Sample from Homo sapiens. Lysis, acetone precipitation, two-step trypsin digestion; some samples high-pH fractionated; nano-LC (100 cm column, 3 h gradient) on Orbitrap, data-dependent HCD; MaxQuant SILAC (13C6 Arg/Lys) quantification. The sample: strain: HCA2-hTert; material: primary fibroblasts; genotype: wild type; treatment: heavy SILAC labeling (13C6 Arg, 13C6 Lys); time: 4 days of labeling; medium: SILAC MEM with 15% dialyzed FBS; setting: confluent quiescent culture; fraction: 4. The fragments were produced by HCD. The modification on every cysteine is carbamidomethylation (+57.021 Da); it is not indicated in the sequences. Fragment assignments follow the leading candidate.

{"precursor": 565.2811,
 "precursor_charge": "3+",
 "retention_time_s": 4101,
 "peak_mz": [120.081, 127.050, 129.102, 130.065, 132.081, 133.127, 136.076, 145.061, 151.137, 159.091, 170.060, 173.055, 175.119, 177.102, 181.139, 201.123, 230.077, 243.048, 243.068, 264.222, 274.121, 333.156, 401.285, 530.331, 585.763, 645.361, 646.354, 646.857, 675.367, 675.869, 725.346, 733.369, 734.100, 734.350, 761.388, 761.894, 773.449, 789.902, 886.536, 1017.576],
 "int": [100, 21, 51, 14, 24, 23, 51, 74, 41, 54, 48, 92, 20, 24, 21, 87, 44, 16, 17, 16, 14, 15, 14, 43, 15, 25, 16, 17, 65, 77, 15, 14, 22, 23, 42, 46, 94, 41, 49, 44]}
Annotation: 175.119: y1+, 401.285: y3+, 530.331: y4+, 645.361: y5+, 773.449: y6+, 886.536: y7+, 1017.576: y8+, 646.857: y10++, 675.367: y11++, 761.388: y13++, 789.902: y14++, 173.055: b2+, 230.077: b3+, 145.061: a2+, 333.156: int(GFQ), 120.081: immonium F, 675.869: y11++ 13C, 761.894: y13++ 13C
Interpretation: N[Deamidated]GGDGFQMIKDELLR (prob. 98%)
Mods: deamidation on N1
Formula: C72H116N20O25S
Explained intensity: 59%
Precursor neutral mass: 1692.821 Da
Stretches of unproven order: F6-Q7